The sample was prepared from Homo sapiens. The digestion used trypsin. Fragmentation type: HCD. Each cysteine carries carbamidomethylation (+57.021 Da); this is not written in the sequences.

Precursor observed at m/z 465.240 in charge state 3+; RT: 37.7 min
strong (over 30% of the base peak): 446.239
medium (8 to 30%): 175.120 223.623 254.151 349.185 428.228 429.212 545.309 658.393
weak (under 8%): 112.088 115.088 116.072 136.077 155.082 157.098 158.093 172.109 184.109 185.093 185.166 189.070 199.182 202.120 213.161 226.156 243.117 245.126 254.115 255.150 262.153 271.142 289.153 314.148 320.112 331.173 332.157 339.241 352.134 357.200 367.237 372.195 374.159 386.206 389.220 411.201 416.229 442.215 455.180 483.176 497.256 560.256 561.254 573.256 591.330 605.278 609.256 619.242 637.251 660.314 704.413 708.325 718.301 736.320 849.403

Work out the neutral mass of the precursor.
From (m/z − 1.00728) × 3 we get 1392.698 Da.

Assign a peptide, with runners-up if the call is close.
MGMYPGVLVPSSR (confidence 99%)

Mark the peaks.
112.09  immonium R-NH3
136.08  immonium Y
155.08  internal-PG
157.10  internal-GV
158.09  y1-NH3+
175.12  y1+
185.09  internal-PS
185.17  internal-VL-CO
189.07  b2+
213.16  internal-VL
223.62  y4++
245.13  y2-NH3+
254.15  internal-PGV
262.15  y2+
320.11  b3+
331.17  y3-H2O+
332.16  y3-NH3+
349.19  y3+
352.13  internal-GMY
367.24  internal-PGVL
428.23  y4-H2O+
429.21  y4-NH3+
446.24  y4+
455.18  a4+
483.18  b4+
545.31  y5+
609.26  a6+
619.24  b6-H2O+
637.25  b6+
658.39  y6+
708.33  a7+
736.32  b7+
849.40  b8+

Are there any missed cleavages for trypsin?
None.

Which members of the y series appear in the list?
y1, y2, y3, y4, y5 and y6.

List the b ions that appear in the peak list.
b2, b3, b4, b6, b7 and b8.

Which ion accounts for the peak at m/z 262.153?
The ion observed at m/z 262.153 is y2+. It represents the last 2 residues (SR), charge 1+.